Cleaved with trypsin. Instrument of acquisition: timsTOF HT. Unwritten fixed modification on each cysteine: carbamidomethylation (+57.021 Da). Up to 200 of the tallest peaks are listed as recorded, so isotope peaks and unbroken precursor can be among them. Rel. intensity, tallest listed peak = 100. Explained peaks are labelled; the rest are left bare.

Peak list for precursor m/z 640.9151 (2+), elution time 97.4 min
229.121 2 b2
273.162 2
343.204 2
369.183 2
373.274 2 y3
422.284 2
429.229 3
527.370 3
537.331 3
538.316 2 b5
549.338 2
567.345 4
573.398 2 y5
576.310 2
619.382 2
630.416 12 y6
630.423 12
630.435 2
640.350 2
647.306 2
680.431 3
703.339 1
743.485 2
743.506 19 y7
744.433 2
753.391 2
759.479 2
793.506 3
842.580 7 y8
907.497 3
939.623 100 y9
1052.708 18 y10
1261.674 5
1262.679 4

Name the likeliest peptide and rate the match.
VEIPVLGSLILK
Probability: 99%

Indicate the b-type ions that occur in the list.
b2 and b5.

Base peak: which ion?
You are looking at y9 at m/z 939.623, which corresponds to the last 9 residues (PVLGSLILK), charge 1+.

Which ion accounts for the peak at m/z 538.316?
The signal at m/z 538.316 corresponds to b5, namely the first 5 residues (VEIPV), charge 1+.

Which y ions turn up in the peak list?
y3, y5, y6, y7, y8, y9 and y10.